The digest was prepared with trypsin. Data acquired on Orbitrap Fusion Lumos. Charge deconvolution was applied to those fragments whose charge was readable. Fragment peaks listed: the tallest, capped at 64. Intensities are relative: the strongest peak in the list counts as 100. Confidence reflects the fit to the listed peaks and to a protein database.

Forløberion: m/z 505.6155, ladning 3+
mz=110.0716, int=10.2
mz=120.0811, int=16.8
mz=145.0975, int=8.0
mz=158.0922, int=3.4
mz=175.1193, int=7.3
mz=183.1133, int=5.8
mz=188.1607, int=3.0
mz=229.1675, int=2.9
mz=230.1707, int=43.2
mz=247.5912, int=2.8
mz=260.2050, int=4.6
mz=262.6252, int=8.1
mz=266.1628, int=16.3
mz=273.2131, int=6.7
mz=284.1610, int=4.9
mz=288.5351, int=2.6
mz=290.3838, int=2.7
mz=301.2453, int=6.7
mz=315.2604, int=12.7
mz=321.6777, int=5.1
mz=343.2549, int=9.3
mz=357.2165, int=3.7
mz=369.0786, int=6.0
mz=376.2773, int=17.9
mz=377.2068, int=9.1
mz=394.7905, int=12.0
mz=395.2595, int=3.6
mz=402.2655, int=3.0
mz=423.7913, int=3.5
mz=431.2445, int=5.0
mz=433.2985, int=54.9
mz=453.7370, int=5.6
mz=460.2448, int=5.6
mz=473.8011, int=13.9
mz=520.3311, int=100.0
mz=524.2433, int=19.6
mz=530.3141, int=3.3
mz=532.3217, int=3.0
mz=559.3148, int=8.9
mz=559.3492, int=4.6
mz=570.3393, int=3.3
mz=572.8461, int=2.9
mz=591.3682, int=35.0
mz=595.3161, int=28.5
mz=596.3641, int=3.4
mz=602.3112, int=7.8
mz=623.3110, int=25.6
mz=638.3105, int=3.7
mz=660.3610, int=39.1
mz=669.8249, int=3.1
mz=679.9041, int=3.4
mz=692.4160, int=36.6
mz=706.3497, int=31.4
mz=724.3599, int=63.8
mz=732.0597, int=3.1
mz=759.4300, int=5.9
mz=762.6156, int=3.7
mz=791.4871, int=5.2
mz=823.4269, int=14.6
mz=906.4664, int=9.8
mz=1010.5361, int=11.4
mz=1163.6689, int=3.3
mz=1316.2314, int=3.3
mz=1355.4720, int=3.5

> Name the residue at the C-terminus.
K, that is, lysine.

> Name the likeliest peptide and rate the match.
[TMT6plex]-M[Oxidation]M[Oxidation]VTVTASGK[TMT6plex] - 0.99

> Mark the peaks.
y3: 520.3311
b4: 724.3599
y2: 433.2985
tag ion: 230.1707
b4-CH4SO: 660.3610
y5: 692.4160
y4: 591.3682
b4-H2O: 706.3497
a3: 595.3161
b3: 623.3110
b2: 524.2433
y1: 376.2773
b5: 823.4269
b6-H2O: 906.4664
b1: 377.2068
b3-CH4SO: 559.3148
b5-CH4SO: 759.4300
b2-CH4SO: 460.2448
y6: 791.4871

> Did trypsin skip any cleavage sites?
Missed cleavages: none.

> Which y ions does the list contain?
y1, y2, y3, y4, y5 and y6.

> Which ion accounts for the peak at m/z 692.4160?
The peak at m/z 692.4160 is the ion y5, which here means the last 5 residues (TASGK), charge 1+.

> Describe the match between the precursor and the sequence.
The theoretical m/z is 505.6156, which gives an error of -0.2 ppm.